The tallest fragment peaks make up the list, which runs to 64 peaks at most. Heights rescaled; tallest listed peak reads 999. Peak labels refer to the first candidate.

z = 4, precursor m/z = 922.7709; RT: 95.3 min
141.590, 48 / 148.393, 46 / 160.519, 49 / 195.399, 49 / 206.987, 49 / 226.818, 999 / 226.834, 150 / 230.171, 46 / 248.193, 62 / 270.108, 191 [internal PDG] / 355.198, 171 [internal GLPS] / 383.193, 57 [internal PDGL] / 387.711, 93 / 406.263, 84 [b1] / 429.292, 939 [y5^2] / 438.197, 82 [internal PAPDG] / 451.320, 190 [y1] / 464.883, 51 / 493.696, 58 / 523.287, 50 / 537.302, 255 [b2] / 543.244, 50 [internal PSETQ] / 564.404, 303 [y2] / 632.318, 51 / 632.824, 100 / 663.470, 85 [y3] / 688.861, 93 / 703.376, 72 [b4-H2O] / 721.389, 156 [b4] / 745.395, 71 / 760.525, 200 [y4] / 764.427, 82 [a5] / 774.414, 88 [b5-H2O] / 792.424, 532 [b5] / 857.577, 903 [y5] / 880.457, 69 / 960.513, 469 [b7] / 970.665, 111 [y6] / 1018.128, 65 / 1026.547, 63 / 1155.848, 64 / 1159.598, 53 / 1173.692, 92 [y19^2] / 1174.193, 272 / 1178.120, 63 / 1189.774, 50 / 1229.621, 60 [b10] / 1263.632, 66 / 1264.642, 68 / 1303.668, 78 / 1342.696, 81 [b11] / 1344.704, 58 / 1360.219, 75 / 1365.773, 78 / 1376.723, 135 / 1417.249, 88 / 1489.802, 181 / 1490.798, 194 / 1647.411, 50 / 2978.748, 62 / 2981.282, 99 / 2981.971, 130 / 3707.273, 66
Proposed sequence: (tmtpro)-TMPSAPAPDGLPSETQIAQSLAHLLPPVLK(tmtpro)
Confidence in the match: 0.90
Monoisotopic mass: 3687.0566 Da; Error: -0.6 ppm; Measured neutral mass: 3687.054 Da; Residues the ladder does not order: P3-S4, P6-A7, P8-G10, P12-L24

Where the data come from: Protein cleavage by trypsin. The instrument was Orbitrap Fusion Lumos.